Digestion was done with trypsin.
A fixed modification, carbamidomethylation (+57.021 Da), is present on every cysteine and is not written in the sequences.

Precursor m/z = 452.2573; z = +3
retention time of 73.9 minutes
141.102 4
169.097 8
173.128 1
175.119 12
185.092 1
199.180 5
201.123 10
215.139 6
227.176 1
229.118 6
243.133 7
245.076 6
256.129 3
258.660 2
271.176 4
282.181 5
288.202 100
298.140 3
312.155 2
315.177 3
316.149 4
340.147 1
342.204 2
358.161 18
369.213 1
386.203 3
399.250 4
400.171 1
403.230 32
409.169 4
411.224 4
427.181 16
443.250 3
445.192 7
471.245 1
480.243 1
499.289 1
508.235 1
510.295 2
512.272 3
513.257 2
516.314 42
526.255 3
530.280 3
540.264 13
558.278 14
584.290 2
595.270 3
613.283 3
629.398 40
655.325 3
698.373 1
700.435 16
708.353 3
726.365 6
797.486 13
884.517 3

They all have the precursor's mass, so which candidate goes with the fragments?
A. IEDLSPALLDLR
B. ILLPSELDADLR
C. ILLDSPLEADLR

IEDLSPALLDLR, listed as A. b and y ion matches: 16 for A, 4 for B and 4 for C.

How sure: 99%
Annotated peaks:
  175.119 y1
  288.202 y2
  403.230 y3
  516.314 y4
  258.660 y4++
  629.398 y5
  700.435 y6
  797.486 y7
  399.250 y7++
  884.517 y8
  243.133 b2
  358.161 b3
  471.245 b4
  558.278 b5
  655.325 b6
  726.365 b7
  271.176 y2-NH3
  386.203 y3-NH3
  499.289 y4-NH3
  342.204 y6-NH3++
  340.147 b3-H2O
  540.264 b5-H2O
  708.353 b7-H2O
  215.139 a2
  443.250 a4
  530.280 a5
  698.373 a7
  141.102 int PA-CO
  169.097 int PA
  173.128 int LS-CO
  185.092 int SP
  199.180 int LL-CO
  201.123 int LS
  227.176 int LL
  229.118 int DL
  245.076 int ED
  256.129 int SPA
  282.181 int PAL
  298.140 int DLS-H2O
  316.149 int DLS
  369.213 int LSPA
  445.192 int EDLS
  510.295 int PALLD